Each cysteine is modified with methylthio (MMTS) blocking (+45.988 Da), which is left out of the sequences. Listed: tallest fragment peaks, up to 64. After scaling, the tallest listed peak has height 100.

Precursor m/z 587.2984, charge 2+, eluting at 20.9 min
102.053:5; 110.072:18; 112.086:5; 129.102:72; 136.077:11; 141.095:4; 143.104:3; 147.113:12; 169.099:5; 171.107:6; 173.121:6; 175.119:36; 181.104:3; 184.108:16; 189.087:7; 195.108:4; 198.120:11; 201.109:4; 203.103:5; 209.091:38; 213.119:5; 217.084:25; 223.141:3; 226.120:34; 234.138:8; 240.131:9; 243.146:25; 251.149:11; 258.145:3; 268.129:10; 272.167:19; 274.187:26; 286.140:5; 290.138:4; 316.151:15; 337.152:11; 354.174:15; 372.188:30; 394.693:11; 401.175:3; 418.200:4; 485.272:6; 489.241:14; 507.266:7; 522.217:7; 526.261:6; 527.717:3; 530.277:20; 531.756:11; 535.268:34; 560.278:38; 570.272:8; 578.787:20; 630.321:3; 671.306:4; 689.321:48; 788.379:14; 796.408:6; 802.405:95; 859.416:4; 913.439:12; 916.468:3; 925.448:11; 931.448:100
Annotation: 175.119 = y1 | 418.200 = y3 | 489.241 = y4 | 560.278 = y5 | 689.321 = y6 | 802.405 = y7 | 931.448 = y8 | 530.277 = y9(2+) | 243.146 = b2 | 372.188 = b3 | 485.272 = b4 | 401.175 = y3-NH3 | 671.306 = y6-H2O | 913.439 = y8-H2O | 226.120 = b2-NH3 | 354.174 = b3-H2O | 578.787 = precursor-NH3(2+) | 258.145 = internal KE | 112.086 = imm R-NH3
What it could be:
* NKELEAAQDR | 0.99
Modified residues: none
Elemental formula: C47H80N16O19
Calculated mass: 1172.5786 Da
Precursor mass error: +3.1 ppm
Protein match: Nucleoprotein TPR (TPR, A0A8V0ZIK0)
Neutral mass: 1172.582 Da
Order taken from the database: Q8-D9

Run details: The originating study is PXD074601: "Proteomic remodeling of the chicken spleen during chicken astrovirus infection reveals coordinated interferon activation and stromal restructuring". Biological source: Gallus gallus. Recorded for this sample: strain: specific-pathogen-free White Leghorn; material: spleen; time: 4 days post-infection. Digestion protease: trypsin. MS used: Q Exactive.